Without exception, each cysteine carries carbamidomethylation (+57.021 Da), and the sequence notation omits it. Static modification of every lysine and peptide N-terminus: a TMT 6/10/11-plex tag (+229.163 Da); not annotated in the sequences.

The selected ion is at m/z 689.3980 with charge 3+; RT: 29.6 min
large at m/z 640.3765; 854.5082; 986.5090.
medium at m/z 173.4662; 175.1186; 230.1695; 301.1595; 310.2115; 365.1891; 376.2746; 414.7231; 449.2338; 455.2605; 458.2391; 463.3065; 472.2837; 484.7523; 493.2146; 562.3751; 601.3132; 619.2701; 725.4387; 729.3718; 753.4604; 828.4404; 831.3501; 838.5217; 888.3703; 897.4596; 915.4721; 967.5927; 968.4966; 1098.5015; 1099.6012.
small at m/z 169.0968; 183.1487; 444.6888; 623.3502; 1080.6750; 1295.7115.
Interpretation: NQEQVSALLTLPAPISR
Certainty: 0.99
Close rivals: nothing close
Chemical formula: C88[13C]4H157N24[15N]O28 | Theoretical neutral mass: 2065.1734 Da | Intensity explained: 63% | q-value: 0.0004 | Source protein: Type 2C protein phosphatase-like protein (CTHT_0005940, G0RY99) | Taxon: Chaetomium thermophilum | Measured neutral mass: 2065.172 Da | Stretches of unproven order: N1-E3, P12-A13, P14-S16
Assigned peaks:
ion	m/z
internal PA	169.0968
y1	175.1186
tag ion	230.1695
y4-NH3	455.2605
y4	472.2837
b3	601.3132
y6-NH3	623.3502
y6	640.3765
b4	729.3718
y7	753.4604
b5	828.4404
y8	854.5082
b6-H2O	897.4596
b6	915.4721
y9	967.5927
b7-H2O	968.4966
b7	986.5090
y10	1080.6750
b8	1099.6012
b10-H2O	1295.7115

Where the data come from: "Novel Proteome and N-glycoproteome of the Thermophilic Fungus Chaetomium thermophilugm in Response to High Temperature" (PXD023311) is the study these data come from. Taxon: Thermochaetoides thermophila. Experimental condition: strain: CGMCC 3.17990; material: mycelium; medium: CCM medium; time: 3 days growth; temperature: 30, 50 and 55 °C mixed in one TMT set; fraction: 2. The sample was digested using trypsin. Precursors were fragmented using HCD; instrument: Q Exactive Plus.